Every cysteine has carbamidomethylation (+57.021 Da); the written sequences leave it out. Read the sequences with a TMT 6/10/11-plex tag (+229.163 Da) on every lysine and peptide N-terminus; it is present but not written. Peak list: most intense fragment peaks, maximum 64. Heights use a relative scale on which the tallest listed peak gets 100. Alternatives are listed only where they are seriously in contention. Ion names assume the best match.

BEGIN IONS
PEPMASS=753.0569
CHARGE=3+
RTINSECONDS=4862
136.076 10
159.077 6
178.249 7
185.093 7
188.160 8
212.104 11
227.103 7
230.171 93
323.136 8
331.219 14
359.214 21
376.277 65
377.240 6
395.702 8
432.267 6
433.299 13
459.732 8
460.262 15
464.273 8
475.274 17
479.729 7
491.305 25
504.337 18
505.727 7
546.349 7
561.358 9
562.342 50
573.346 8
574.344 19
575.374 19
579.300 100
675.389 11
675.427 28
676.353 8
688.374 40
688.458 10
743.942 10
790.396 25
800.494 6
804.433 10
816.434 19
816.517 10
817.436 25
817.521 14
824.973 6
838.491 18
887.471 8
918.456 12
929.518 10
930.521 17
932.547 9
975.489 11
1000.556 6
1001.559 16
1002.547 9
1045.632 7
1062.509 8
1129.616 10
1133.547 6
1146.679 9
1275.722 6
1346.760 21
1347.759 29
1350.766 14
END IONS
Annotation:
- y1 +K, 376.277
- y2 +D, 491.305
- y3 +A, 562.342
- y4 +I, 675.427
- y5 +Y, 838.491
- b1 +F, 377.240
- b2 +S, 464.273
- b3 +D, 579.300
- b4 +P, 676.353
- b5 +N, 790.396
- b6 +Q, 918.456
- b8 +GS, 1062.509
- b9 +A, 1133.547
- imm(Y), 136.076
- cleaved tag, 230.171
Rank 1: FSDPNQGSASAQYIADK (confidence 99%)
Modified residues: only the fixed ones
Chemical formula: C93[13C]8H155N23[15N]2O33
Error: +2.7 ppm
Matched intensity: 44%
Bonds covered: 13 of 16
From protein: Extracellular ligand-binding receptor (Dhaf_4926, B8G0I4)
Location: 159-175

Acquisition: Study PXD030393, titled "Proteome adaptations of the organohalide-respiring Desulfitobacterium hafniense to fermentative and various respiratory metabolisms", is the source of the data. The origin of the sample is Desulfitobacterium hafniense DCB-2. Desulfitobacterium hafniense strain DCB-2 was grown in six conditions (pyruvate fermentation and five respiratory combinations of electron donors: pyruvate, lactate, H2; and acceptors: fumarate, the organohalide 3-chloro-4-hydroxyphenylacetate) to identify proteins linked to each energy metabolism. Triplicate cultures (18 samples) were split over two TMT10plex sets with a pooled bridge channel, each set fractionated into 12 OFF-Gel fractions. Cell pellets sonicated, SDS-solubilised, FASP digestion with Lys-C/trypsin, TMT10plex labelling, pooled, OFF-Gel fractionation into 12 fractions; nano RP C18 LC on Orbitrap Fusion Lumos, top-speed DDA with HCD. Conditions of this sample: strain: DCB-2; material: cells; extract: OFF-Gel peptide fraction; fraction: 01. Enzyme: trypsin. The fragmentation method was HCD, and the measurements were made on Orbitrap Fusion Lumos.